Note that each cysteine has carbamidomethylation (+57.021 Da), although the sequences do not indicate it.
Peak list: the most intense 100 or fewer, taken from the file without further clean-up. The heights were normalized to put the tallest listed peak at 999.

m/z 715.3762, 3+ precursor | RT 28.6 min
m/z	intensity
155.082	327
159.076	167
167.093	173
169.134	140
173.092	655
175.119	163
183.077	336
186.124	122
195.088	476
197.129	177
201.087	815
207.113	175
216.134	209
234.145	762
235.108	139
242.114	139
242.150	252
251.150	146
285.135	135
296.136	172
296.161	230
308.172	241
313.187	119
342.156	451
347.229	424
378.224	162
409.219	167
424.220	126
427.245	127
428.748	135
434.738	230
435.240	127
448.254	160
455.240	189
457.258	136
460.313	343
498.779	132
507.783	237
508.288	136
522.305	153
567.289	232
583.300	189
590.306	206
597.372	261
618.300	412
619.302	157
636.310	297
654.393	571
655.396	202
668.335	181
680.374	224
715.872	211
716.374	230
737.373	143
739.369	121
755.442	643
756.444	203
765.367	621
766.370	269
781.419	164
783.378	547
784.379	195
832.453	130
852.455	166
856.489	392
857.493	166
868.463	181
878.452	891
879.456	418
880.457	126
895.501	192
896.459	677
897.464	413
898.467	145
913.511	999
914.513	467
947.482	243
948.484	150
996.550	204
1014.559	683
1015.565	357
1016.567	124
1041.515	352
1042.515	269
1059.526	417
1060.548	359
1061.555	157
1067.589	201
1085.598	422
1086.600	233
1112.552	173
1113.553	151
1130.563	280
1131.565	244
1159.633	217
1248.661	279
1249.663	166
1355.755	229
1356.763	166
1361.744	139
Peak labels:
mz,ion
234.15,y2 +SK
347.23,y3 +L
460.31,y4 +L
597.37,y5 +H
654.39,y6 +G
755.44,y7 +T
378.22,y7²⁺
856.49,y8 +T
428.75,y8²⁺
913.51,y9 +G
457.26,y9²⁺
1014.56,y10 +T
507.78,y10²⁺
1085.60,y11 +A
1248.66,y12 +Y
1361.74,y13 +L
201.09,b2 +EA
636.31,b6
783.38,b7 +F
896.46,b8 +L
1059.53,b9 +Y
1130.56,b10 +A
216.13,y2-H2O
895.50,y9-H2O
448.25,y9-H2O²⁺
996.55,y10-H2O
498.78,y10-H2O²⁺
1067.59,y11-H2O
183.08,b2-H2O
296.16,b3-H2O
424.22,b4-H2O
618.30,b6-H2O
765.37,b7-H2O
878.45,b8-H2O
1041.52,b9-H2O
1112.55,b10-H2O
947.48,b18-NH3²⁺
173.09,a2
868.46,a8
159.08,int(TG)
167.09,int(GH-CO)
195.09,int(GH)
207.11,int(YA-CO)
235.11,int(YA)
242.15,int(LQ)
251.15,int(HL)
285.14,int(HF)
296.14,int(TGH)
308.17,int(GHL)
313.19,int(ALQ)
342.16,int(GHF)
409.22,int(TGHL)
455.24,int(GHFL)
508.29,y10²⁺ M+1
619.30,b6-H2O M+1
655.40,y6 M+1
756.44,y7 M+1
766.37,b7-H2O M+1
784.38,b7 M+1
857.49,y8 M+1
879.46,b8-H2O M+1
880.46,b8-H2O M+2
897.46,b8 M+1
898.47,b8 M+2
914.51,y9 M+1
1015.57,y10 M+1
1016.57,y10 M+2
1042.52,b9-H2O M+1
1086.60,y11 M+1
1113.55,b10-H2O M+1
1131.57,b10 M+1
1249.66,y12 M+1
Top hit: EALQGHFLYATGTTGHLLSK
P(correct): 0.99
Competing matches: -
Elemental formula: C97H150N26O29
Share of listed intensity explained: 81%
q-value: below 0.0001
Taxon: Aliivibrio salmonicida

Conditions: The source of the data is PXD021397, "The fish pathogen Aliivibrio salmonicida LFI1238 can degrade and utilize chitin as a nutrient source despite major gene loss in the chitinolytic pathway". In terms of species, the sample is from Aliivibrio salmonicida LFI1238. Sample conditions: strain: LFI1238; medium: minimal medium with 1% beta-chitin as sole carbon source; time: mid-exponential phase. Cleavage enzyme: trypsin. The fragmentation method was HCD, and the measurements were made on Q Exactive.